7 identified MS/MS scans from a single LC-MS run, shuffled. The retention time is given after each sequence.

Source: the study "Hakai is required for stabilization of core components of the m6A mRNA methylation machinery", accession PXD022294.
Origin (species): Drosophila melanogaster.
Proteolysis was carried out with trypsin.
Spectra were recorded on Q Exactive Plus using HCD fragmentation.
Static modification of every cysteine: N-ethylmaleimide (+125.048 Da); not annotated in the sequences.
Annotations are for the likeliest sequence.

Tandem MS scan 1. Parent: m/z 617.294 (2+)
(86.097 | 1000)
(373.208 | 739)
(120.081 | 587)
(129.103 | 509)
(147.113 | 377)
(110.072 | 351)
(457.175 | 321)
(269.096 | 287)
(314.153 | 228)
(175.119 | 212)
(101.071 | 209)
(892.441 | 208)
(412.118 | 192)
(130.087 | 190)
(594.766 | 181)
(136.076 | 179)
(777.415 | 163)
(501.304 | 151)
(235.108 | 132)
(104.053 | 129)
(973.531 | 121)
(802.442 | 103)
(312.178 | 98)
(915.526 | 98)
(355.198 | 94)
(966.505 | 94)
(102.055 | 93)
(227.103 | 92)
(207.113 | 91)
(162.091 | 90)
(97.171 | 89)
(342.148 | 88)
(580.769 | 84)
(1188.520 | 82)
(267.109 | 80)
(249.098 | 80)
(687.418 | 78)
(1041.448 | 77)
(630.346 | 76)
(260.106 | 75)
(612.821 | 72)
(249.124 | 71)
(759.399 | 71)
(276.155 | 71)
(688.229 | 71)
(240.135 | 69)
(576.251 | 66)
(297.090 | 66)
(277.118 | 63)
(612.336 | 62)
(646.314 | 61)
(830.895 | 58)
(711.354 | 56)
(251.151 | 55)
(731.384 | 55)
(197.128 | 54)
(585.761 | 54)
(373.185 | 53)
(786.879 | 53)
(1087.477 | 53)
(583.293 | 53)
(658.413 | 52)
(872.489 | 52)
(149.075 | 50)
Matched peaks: 86.097 -> immonium L/I; 102.055 -> immonium E; 120.081 -> immonium F; 129.103 -> y1-H2O; 130.087 -> y1-NH3; 147.113 -> y1; 227.103 -> internal-PE; 249.124 -> internal-FE-CO; 276.155 -> y2; 277.118 -> internal-FE; 314.153 -> a2; 342.148 -> b2; 355.198 -> y3-H2O; 373.208 -> y3; 457.175 -> b3; 501.304 -> y4; 612.336 -> y5-H2O; 630.346 -> y5; 759.399 -> y6-H2O; 777.415 -> y6; 892.441 -> y7; 1087.477 -> b8
Candidates, best first:
1) CLDFEKPEK (confidence 0.99)
RT (min): 125.6

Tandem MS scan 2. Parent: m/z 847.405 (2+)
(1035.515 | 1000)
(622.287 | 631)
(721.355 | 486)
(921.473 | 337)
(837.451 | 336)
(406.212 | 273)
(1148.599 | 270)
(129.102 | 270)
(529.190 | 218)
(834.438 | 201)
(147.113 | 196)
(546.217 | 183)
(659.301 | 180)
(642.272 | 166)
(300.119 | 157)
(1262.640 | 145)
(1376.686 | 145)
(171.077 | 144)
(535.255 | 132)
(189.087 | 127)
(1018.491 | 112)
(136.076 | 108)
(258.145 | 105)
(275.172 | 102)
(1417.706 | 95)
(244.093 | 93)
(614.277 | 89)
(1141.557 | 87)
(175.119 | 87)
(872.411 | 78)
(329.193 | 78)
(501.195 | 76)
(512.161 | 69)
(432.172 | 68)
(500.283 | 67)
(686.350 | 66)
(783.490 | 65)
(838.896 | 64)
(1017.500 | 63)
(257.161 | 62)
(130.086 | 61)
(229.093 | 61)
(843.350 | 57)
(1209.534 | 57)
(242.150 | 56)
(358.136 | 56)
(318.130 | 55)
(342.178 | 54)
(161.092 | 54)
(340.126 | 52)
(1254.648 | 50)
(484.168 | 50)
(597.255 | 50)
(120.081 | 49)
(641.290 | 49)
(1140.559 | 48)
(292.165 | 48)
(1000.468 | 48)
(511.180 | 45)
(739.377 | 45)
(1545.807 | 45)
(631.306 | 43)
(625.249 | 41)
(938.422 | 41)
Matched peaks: 129.102 -> y1-H2O; 130.086 -> y1-NH3; 147.113 -> y1; 161.092 -> a2; 171.077 -> b2-H2O; 189.087 -> b2; 229.093 -> internal-NN; 244.093 -> internal-EN; 257.161 -> y2-H2O; 258.145 -> y2-NH3; 275.172 -> y2; 300.119 -> b3-H2O; 318.130 -> b3; 340.126 -> internal-ENN-H2O; 342.178 -> internal-NNI; 358.136 -> internal-ENN; 406.212 -> y3; 432.172 -> b4; 529.190 -> b5-NH3; 535.255 -> y4; 546.217 -> b5; 622.287 -> y5; 631.306 -> a6; 641.290 -> b6-H2O; 642.272 -> b6-NH3; 659.301 -> b6; 721.355 -> y6; 834.438 -> y7; 838.896 -> precursor-NH3^2+; 843.350 -> b8-NH3; 921.473 -> y8; 1017.500 -> y9-H2O; 1018.491 -> y9-NH3; 1035.515 -> y9; 1141.557 -> b11-H2O; 1148.599 -> y10; 1262.640 -> y11; 1376.686 -> y12
Candidates, best first:
1) STENNINSIVSEMQK (confidence 0.99)
RT (min): 140.3

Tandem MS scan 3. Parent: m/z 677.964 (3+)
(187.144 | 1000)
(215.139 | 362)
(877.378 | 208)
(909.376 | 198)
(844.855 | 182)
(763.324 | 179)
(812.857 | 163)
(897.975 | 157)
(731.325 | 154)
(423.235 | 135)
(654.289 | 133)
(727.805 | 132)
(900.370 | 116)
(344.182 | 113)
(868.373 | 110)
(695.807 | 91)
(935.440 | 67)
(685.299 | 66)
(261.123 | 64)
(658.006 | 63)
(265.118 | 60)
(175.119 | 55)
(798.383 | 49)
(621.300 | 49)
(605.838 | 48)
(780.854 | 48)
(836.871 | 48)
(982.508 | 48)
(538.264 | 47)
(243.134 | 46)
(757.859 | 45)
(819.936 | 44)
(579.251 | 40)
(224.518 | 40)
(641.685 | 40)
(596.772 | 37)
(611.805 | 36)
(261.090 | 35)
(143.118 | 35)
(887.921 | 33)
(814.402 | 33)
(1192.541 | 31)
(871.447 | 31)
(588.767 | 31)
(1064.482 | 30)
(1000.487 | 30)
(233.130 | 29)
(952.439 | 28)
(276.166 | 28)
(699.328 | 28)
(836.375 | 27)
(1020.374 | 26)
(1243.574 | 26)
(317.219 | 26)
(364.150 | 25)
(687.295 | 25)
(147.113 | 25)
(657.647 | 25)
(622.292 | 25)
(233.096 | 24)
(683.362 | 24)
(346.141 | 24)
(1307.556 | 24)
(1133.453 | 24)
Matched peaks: 175.119 -> y1; 187.144 -> a2; 215.139 -> b2; 243.134 -> internal-LE; 261.123 -> y4-NH3^2+; 276.166 -> y2; 344.182 -> b3; 346.141 -> internal-EYA-H2O; 364.150 -> internal-EYA; 423.235 -> y3; 538.264 -> y4; 596.772 -> y9^2+; 621.300 -> y5-CH4SO; 622.292 -> y10-CH4SO^2+; 654.289 -> y10^2+; 685.299 -> y5; 695.807 -> y11-CH4SO^2+; 727.805 -> y11^2+; 731.325 -> y12-CH4SO^2+; 763.324 -> y12^2+; 798.383 -> y6; 812.857 -> y13-CH4SO^2+; 844.855 -> y13^2+; 871.447 -> y7-CH4SO; 877.378 -> y14-CH4SO^2+; 900.370 -> y14-H2O^2+; 909.376 -> y14^2+; 935.440 -> y7; 1000.487 -> y8-CH4SO; 1064.482 -> y8; 1192.541 -> y9; 1243.574 -> y10-CH4SO
Candidates, best first:
1) TLEYAM(ox)DQEHIM(ox)DFTR (confidence 0.99)
RT (min): 113.3

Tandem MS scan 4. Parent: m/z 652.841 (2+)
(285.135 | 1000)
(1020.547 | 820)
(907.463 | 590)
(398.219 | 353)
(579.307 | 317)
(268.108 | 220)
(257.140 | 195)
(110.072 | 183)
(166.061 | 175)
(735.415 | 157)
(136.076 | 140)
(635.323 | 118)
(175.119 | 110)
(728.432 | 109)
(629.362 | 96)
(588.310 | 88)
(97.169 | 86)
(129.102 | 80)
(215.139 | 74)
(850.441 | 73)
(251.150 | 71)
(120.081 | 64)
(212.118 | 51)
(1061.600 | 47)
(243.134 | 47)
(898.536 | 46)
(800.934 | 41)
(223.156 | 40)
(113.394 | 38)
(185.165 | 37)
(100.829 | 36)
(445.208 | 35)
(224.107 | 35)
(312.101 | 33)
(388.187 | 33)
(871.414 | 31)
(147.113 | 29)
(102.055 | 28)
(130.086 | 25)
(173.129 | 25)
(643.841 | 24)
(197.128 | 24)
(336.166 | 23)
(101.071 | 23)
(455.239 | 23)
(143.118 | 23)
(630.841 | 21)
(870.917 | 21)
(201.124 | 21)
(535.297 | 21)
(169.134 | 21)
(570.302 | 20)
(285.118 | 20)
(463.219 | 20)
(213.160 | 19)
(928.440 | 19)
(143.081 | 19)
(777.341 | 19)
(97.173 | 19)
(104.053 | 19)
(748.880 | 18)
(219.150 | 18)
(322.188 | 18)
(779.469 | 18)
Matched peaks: 110.072 -> immonium H; 120.081 -> immonium F; 173.129 -> internal-TV-CO; 175.119 -> y1; 201.124 -> internal-TV; 223.156 -> internal-HL-CO; 251.150 -> internal-HL; 257.140 -> a2; 285.135 -> b2; 322.188 -> y2; 398.219 -> b3; 455.239 -> b4; 535.297 -> y4; 570.302 -> y10-H2O^2+; 579.307 -> y10^2+; 643.841 -> precursor-H2O^2+; 735.415 -> y6; 850.441 -> y7; 907.463 -> y8; 1020.547 -> y9
Candidates, best first:
1) FHLGDTVNVFR (confidence 0.99)
RT (min): 140.7

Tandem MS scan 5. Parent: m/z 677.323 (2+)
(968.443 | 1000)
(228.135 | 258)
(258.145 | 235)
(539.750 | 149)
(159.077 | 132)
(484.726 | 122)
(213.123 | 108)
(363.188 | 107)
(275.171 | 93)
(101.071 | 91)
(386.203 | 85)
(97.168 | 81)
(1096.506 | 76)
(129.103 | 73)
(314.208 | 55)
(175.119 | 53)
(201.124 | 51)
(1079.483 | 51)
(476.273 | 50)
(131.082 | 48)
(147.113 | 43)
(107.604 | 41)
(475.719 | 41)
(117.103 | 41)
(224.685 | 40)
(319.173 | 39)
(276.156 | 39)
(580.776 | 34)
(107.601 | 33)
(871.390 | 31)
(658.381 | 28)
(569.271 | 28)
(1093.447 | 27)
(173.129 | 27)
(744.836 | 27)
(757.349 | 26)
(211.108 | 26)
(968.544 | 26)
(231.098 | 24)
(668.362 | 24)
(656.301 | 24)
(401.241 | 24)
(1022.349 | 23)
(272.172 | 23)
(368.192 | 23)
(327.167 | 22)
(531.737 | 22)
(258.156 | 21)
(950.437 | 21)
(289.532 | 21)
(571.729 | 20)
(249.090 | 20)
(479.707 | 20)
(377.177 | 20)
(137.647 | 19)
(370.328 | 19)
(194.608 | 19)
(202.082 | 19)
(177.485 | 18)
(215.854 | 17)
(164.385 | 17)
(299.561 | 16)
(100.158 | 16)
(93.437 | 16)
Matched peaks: 101.071 -> immonium Q; 131.082 -> a2; 159.077 -> b2; 175.119 -> y1; 228.135 -> internal-VQ; 258.145 -> b3; 319.173 -> y3; 368.192 -> b4-H2O; 386.203 -> b4; 475.719 -> y9-H2O^2+; 484.726 -> y9^2+; 539.750 -> y10-H2O^2+; 569.271 -> y5; 656.301 -> y6; 757.349 -> y7; 871.390 -> y8; 950.437 -> y9-H2O; 968.443 -> y9; 1079.483 -> y10-NH3; 1096.506 -> y10
Candidates, best first:
1) SAVQPNTSSYSGR (confidence 0.99)
RT (min): 45.8

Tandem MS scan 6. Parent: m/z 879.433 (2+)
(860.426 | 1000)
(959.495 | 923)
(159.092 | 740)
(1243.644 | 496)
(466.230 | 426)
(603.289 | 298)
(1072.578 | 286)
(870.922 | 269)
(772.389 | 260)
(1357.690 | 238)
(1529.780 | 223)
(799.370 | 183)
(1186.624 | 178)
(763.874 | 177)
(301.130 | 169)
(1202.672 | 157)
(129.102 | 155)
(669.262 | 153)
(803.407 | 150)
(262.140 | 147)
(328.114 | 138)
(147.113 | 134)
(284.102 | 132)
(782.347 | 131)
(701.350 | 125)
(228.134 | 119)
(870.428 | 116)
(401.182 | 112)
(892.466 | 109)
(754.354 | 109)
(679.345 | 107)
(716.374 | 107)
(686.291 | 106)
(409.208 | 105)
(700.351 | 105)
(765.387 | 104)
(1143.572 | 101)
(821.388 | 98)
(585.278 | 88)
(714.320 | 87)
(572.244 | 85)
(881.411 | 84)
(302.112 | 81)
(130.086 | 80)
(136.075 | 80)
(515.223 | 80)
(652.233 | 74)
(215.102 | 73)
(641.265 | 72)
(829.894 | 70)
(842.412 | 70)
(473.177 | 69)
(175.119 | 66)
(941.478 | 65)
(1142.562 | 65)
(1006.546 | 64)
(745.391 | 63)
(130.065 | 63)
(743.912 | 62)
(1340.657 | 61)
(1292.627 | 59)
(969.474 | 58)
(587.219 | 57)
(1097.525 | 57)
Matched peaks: 129.102 -> y1-H2O; 130.086 -> y1-NH3; 147.113 -> y1; 159.092 -> immonium W; 215.102 -> b2; 228.134 -> internal-NI; 262.140 -> y2; 301.130 -> internal-WN; 302.112 -> internal-DW; 401.182 -> b3; 409.208 -> y3; 466.230 -> y4; 473.177 -> internal-DWNG; 515.223 -> b4; 572.244 -> b5; 585.278 -> y5-H2O; 603.289 -> y5; 669.262 -> b6-NH3; 679.345 -> y13^2+; 686.291 -> b6; 716.374 -> y6; 763.874 -> y14-NH3^2+; 772.389 -> y14^2+; 782.347 -> b7-NH3; 799.370 -> b7; 803.407 -> y7; 821.388 -> y15-NH3^2+; 829.894 -> y15^2+; 842.412 -> y8-H2O; 860.426 -> y8; 870.428 -> precursor-H2O^2+; 870.922 -> precursor-NH3^2+; 881.411 -> b8-NH3; 941.478 -> y9-H2O; 959.495 -> y9; 1072.578 -> y10; 1186.624 -> y11; 1243.644 -> y12; 1292.627 -> b12; 1340.657 -> y13-NH3; 1357.690 -> y13
Candidates, best first:
1) VDWNGNIVGSLHGFDK (confidence 0.99)
RT (min): 162.5

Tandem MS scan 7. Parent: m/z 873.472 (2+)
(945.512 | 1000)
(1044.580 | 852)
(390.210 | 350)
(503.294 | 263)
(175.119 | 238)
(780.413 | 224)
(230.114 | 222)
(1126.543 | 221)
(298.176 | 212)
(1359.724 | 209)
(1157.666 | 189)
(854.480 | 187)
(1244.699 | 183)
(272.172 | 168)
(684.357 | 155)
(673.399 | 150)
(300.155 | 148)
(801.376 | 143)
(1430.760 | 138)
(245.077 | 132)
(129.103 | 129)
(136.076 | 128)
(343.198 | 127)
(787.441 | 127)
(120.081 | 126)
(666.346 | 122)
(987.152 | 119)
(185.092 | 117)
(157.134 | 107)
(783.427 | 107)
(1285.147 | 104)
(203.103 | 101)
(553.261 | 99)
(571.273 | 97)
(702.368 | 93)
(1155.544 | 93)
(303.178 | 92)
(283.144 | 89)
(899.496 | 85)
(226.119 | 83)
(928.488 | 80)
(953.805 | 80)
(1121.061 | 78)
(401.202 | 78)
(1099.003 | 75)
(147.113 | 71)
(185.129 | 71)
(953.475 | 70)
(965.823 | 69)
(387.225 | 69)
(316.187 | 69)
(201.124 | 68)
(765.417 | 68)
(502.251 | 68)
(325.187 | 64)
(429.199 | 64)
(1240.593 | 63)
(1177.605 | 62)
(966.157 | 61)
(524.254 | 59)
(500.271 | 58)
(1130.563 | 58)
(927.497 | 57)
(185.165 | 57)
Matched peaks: 157.134 -> internal-LA-CO; 175.119 -> y1; 185.092 -> b2-H2O; 185.129 -> internal-LA; 201.124 -> internal-SL; 203.103 -> b2; 298.176 -> b3-H2O; 300.155 -> internal-LAD; 303.178 -> y2; 316.187 -> b3; 387.225 -> b4; 390.210 -> y3; 401.202 -> internal-TLAD; 502.251 -> b5; 503.294 -> y4; 571.273 -> b6-H2O; 673.399 -> y6; 684.357 -> b7-H2O; 702.368 -> b7; 783.427 -> b8-H2O; 787.441 -> y7; 927.497 -> y9-H2O; 928.488 -> y9-NH3; 945.512 -> y9; 1044.580 -> y10; 1130.563 -> b12; 1157.666 -> y11; 1244.699 -> y12; 1359.724 -> y13; 1430.760 -> y14
Candidates, best first:
1) TTLADSLVASNGIISQR (confidence 0.99)
Probably co-isolated: TQLYNPEVPDCLTK (2+), giving 147.113 -> y1; 230.114 -> b2; 343.198 -> b3; 801.376 -> y6; 1126.543 -> y9; 1240.593 -> y10
RT (min): 159.2